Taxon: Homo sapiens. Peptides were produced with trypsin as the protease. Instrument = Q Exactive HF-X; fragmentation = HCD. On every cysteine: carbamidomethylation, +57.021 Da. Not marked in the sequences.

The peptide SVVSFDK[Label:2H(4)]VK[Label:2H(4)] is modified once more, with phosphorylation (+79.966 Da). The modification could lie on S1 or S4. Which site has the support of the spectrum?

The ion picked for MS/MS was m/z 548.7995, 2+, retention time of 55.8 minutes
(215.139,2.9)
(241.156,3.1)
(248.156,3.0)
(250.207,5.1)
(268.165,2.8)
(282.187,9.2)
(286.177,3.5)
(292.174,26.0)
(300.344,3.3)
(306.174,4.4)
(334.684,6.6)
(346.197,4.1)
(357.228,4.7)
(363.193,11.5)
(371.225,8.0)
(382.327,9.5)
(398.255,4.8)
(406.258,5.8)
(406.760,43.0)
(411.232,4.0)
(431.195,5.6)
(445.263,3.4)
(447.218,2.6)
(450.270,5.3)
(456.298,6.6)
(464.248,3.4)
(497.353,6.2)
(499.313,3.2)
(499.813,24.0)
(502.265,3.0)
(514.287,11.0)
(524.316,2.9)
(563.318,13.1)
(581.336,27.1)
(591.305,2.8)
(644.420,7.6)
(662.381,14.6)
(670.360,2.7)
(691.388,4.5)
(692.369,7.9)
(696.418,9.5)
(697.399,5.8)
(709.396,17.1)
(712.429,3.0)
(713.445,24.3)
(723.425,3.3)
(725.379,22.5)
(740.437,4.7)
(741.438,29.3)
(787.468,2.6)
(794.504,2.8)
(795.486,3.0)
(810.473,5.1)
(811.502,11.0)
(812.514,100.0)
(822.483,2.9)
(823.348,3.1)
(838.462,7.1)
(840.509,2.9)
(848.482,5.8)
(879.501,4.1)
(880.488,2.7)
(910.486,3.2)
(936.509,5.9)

Evidence: b3 at 286.177 and y7 at 910.486. Fits S4. Does not fit S1. The peptide is SVVS[Phospho]FDK[Label:2H(4)]VK[Label:2H(4)], with the modification on S4.

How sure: 0.99
Labelled peaks:
248.16: int. DK[Label:2H(4)]
250.21: y2
268.17: b3-18
286.18: b3
357.23: y6-98^2+
382.33: y3
406.76: y7-98^2+
456.30: y8-98^2+
497.35: y4
499.81: parent-98^2+
502.27: b5-98
644.42: y5
713.45: y6-98
812.51: y7-98
848.48: b8-98
910.49: y7